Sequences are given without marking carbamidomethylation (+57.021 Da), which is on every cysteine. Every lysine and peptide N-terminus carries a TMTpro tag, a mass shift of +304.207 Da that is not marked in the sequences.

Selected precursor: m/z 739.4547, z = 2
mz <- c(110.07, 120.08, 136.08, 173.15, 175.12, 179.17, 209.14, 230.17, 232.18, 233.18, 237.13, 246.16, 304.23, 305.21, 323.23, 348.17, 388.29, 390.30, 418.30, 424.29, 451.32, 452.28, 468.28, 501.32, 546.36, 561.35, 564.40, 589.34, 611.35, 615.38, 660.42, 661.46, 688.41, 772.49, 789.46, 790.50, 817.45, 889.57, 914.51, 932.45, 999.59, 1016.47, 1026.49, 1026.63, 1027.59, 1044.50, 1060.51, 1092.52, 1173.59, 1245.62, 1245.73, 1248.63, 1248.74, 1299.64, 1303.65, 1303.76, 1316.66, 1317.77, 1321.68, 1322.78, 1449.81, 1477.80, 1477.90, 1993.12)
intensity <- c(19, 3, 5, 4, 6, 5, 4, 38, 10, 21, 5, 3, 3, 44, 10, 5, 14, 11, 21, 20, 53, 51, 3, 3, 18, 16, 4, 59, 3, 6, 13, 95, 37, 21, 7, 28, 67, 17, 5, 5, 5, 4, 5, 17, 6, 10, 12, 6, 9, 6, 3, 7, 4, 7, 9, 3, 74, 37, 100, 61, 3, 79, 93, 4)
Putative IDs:
- FHVEPIK (99%)
Mods: only the fixed ones
Theoretical neutral mass: 1476.8950 Da
Bonds covered: 6 of 6
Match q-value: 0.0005
From protein: LIM domain only protein 7 isoform X3 (LMO7, A0A9F5IFL9)
Protein positions: 900-906
Taxon: Python bivittatus
Measured neutral mass: 1476.895 Da
Order not shown by the fragments: none
Peak assignments:
* 451.32 = y1
* 564.40 = y2
* 661.46 = y3
* 790.50 = y4
* 889.57 = y5
* 1026.63 = y6
* 452.28 = b1
* 589.34 = b2
* 688.41 = b3
* 817.45 = b4
* 914.51 = b5
* 1027.59 = b6
* 772.49 = y4-H2O
* 424.29 = a1
* 561.35 = a2
* 660.42 = a3
* 789.46 = a4
* 999.59 = a6
* 1477.90 = parent
* 209.14 = internal HV-CO
* 237.13 = internal HV
* 110.07 = imm. H
* 120.08 = imm. F
* 305.21 = whole tag

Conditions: The sample originates from Python bivittatus. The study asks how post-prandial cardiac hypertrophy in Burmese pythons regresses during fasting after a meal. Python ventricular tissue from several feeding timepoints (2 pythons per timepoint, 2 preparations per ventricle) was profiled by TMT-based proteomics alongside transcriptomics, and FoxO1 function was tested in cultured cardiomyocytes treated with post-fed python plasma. The digesting enzyme was trypsin. What were the spectra measured on? Q Exactive HF-X. Charge deconvolution was applied to those fragments whose charge was readable.